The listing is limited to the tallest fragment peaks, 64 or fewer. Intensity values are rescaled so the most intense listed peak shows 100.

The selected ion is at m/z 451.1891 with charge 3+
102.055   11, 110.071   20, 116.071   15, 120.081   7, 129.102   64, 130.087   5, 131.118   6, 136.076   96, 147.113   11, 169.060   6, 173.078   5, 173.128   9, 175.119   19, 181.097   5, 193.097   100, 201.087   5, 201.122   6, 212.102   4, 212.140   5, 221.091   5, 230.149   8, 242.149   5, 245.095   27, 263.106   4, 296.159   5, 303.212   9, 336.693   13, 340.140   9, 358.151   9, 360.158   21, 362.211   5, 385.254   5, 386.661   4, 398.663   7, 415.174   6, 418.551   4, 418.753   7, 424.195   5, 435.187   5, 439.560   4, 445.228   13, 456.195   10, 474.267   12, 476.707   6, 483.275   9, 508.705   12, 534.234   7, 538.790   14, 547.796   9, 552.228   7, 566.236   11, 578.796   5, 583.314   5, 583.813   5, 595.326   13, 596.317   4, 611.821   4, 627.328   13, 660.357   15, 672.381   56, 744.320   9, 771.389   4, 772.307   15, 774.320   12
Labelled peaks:
- 110.071: immonium H
- 116.071: y1
- 136.076: immonium Y
- 193.097: a2
- 221.091: b2
- 245.095: y2-H2O
- 263.106: y2
- 296.159: y3-CH4SO
- 358.151: internal GYH
- 360.158: y3
- 415.174: internal GYHG
- 424.195: y8-CH4SO(2+)
- 456.195: y8(2+)
- 534.234: y10-CH4SO(2+)
- 566.236: y10(2+)
- 774.320: y7
Suggested sequence: GYGYHGYGHPM[Oxidation]P
Confidence in the match: likely, 70%
Precursor neutral mass: 1350.545 Da

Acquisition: Organism: Nasonia vitripennis. The protein sample was treated with trypsin for digestion. MS instrument: Q Exactive HF.